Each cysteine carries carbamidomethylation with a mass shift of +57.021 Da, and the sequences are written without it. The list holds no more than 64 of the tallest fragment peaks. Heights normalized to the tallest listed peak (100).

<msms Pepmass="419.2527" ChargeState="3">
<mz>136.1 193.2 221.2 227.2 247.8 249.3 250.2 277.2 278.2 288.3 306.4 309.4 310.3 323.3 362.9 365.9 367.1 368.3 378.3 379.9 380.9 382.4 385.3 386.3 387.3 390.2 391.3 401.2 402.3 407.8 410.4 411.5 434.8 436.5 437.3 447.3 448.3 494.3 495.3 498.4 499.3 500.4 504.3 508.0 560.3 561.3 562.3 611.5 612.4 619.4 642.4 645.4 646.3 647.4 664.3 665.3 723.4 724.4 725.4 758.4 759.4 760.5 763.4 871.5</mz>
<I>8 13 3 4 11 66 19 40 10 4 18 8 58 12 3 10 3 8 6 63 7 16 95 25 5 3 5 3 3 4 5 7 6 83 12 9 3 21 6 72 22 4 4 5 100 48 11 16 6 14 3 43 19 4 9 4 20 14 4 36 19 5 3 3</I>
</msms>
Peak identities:
m/z 288.3: y2
m/z 385.3: y3
m/z 193.2: y3²⁺
m/z 498.4: y4
m/z 611.5: y5
m/z 306.4: y5²⁺
m/z 221.2: b5²⁺
m/z 645.4: b7
m/z 323.3: b7²⁺
m/z 758.4: b8
m/z 871.5: b9
m/z 436.5: b9²⁺
m/z 368.3: y3-NH3
m/z 379.9: y6²⁺ or b8²⁺
m/z 386.3: y3+i
m/z 499.3: y4+i
m/z 612.4: y5+i
m/z 646.3: b7+i
m/z 759.4: b8+i
Best hit: KGAPSGFILPIR
Confidence: 0.99
Modified residues: none
Precursor error: -6.8 ppm
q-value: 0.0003
Measured neutral mass: 1254.736 Da
Order not fixed by the main ion series: K1-S5, G6-F7, I11-R12

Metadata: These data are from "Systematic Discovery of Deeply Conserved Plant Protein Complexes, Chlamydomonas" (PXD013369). The sample was taken from Chlamydomonas reinhardtii. Recorded for this sample: run type: fraction series; strain: UTEX 2337 (cell wall-less); material: whole cells; extract: nuclear extract (CelLytic PN kit); method: size exclusion fractionation (BioSep-SEC-s4000), Orbitrap Fusion; fraction: 34. For digestion, trypsin was used. Fragment tolerance: 0.5 m/z.